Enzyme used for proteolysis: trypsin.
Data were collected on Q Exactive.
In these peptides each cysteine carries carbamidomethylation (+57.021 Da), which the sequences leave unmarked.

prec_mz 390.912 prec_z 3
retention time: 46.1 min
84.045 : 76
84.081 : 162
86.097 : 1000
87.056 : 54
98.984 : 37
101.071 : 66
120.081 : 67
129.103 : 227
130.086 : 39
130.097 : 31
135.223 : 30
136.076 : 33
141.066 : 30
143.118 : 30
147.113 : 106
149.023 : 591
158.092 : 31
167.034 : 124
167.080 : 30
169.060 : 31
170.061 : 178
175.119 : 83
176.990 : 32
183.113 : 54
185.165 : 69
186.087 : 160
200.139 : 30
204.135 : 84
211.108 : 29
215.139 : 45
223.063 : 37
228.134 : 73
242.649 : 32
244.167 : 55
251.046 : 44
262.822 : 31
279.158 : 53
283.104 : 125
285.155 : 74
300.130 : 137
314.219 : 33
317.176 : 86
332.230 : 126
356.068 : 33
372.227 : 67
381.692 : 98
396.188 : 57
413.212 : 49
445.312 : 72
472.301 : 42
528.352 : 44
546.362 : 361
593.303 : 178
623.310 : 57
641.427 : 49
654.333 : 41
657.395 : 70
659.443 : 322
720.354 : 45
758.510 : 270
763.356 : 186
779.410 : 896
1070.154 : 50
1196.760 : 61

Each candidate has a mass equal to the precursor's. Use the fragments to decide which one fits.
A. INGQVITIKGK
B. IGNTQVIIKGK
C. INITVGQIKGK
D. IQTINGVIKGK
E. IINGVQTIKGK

Which one? A, INGQVITIKGK. b and y ion matches: 11 for A, 5 for B, 6 for C, 4 for D and 5 for E.

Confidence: 99%
Fragment matches:
Imm-Q-NH3 84.045
Imm-K-NH3 84.081
Imm-L/I 86.097
Imm-N 87.056
Imm-Q 101.071
y1-H2O 129.103
y1-NH3 130.086
y1 147.113
a2 200.139
y2 204.135
b2-NH3 211.108
b2 228.134
b3 285.155
internal-NGQ 300.130
y3-H2O 314.219
y3 332.230
b4-NH3 396.188
b4 413.212
y4 445.312
y9++ 472.301
y5-H2O 528.352
y5 546.362
y6-H2O 641.427
y6 659.443
y7 758.510